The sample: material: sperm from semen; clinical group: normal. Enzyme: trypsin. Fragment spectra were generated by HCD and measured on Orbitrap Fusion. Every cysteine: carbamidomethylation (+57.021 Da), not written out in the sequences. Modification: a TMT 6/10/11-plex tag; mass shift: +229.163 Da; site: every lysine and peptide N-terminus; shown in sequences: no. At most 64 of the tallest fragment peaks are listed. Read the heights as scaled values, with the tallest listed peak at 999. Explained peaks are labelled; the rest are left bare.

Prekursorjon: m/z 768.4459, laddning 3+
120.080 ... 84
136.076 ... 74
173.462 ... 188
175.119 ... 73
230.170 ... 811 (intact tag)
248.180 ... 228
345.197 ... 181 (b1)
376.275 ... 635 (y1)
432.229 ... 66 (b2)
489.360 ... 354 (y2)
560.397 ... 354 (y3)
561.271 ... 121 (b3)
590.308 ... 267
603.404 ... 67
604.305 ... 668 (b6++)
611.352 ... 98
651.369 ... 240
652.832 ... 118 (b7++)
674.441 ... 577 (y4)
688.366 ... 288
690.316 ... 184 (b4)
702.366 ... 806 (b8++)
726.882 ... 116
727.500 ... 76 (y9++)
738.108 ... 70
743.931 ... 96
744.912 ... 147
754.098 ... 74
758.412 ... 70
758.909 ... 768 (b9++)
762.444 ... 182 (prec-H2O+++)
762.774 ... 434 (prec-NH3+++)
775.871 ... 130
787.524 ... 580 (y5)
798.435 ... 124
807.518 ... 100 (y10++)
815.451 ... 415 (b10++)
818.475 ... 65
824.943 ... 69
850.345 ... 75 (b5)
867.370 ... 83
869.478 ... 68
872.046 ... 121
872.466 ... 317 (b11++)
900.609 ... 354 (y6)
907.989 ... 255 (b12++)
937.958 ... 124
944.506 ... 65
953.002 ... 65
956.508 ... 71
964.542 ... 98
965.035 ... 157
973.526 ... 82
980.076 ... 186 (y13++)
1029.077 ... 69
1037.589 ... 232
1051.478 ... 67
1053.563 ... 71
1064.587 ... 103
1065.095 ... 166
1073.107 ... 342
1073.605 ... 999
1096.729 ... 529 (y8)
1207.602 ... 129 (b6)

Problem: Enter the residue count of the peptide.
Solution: Length: 14 residues.

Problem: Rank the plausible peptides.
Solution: DSEECKPVIINALK
Reliability: 99%

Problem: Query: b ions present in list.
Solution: b1, b2, b3, b4, b5, b6, b7, b8, b9, b10, b11 and b12.

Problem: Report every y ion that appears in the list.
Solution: y1, y2, y3, y4, y5, y6, y8, y9, y10 and y13.

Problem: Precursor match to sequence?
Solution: m/z calculated: 768.4464. Resulting error: -0.7 ppm.

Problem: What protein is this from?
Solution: Kelch-like protein 10 (KLHL10, Q6JEL2), residues 251 to 264.